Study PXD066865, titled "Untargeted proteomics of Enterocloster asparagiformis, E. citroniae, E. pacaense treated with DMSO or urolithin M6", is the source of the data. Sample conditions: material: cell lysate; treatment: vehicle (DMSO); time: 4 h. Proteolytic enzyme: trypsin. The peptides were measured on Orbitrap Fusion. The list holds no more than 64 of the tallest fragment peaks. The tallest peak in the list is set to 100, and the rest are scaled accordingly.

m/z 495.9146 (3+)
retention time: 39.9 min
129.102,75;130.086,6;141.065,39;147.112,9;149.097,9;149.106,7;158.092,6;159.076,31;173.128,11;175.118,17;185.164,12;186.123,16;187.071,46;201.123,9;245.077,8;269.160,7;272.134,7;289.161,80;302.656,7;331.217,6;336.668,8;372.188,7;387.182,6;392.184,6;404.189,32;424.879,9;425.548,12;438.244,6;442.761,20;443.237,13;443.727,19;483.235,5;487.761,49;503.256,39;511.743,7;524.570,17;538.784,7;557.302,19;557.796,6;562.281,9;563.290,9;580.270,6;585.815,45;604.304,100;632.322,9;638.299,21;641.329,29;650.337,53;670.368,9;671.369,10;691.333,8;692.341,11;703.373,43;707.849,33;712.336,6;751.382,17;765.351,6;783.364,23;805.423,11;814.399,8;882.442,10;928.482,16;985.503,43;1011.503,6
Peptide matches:
1. ADEGKGPQVTVDNR - 99%
Mods: none
Precursor mass error: +0.0 ppm
Neutral mass: 1484.722 Da
Residues whose order the peaks leave open: P7-Q8
Ions assigned: 604.304 = y5+ | 289.161 = y2+ | 650.337 = y12++ | 187.071 = b2+ | 585.815 = y11++ | 985.503 = y9+ | 703.373 = y6+ | 503.256 = y4+ | 707.849 = y13++ | 404.189 = y3+ | 159.076 = a2+ | 641.329 = y12-H2O++ | 783.364 = b8+ | 557.302 = y10++ | 175.118 = y1+ | 928.482 = y8+ | 186.123 = internal-GK | 173.128 = internal-VT-CO | 201.123 = internal-VT | 245.077 = internal-DE | 814.399 = y7-NH3+ | 272.134 = y2-NH3+ | 372.188 = internal-EGKG | 302.656 = y5++ | 765.351 = b8-H2O+ | 158.092 = y1-NH3+ | 392.184 = b8++ | 483.235 = b10-H2O++